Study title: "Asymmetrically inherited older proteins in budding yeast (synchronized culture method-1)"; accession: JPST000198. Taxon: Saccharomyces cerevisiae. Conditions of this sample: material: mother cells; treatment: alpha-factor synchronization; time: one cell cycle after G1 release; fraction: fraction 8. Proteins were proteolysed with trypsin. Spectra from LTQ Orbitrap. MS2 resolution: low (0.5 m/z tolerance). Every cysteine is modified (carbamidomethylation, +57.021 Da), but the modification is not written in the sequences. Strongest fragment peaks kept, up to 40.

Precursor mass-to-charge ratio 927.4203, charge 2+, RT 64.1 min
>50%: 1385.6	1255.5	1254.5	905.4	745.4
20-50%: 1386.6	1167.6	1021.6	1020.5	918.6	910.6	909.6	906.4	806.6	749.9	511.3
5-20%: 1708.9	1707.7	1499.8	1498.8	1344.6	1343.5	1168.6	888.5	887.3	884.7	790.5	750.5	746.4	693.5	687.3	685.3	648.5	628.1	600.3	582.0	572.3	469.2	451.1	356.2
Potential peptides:
1. EIIIMSFDCPHCGFK (confident, 99%)
Mods: only the fixed ones
Monoisotopic mass: 1852.8310 Da
Error: -2.7 ppm
Intensity explained: 80%
From protein: Zinc finger chaperone ZPR1 (ZPR1, P53303)
Protein positions: 75-89
Order not fixed by the main ion series: E1-I2, C12-F14
Peak annotations: 356.2 [b3]; 469.2 [b4]; 511.3 [y4]; 572.3 [a5]; 600.3 [b5]; 628.1 [y10²⁺]; 648.5 [y5]; 687.3 [b6]; 693.5 [y11²⁺]; 745.4 [y6]; 746.4 [y6 iso1]; 749.9 [y12²⁺]; 806.6 [y13²⁺]; 905.4 [y7]; 906.4 [y7 iso1]; 918.6 [parent-H2O²⁺]; 1020.5 [y8]; 1021.6 [y8 iso1]; 1167.6 [y9]; 1168.6 [y9 iso1]; 1254.5 [y10]; 1255.5 [y10 iso1]; 1385.6 [y11]; 1386.6 [y11 iso1]; 1498.8 [y12]; 1707.7 [b14]; 1708.9 [b14 iso1]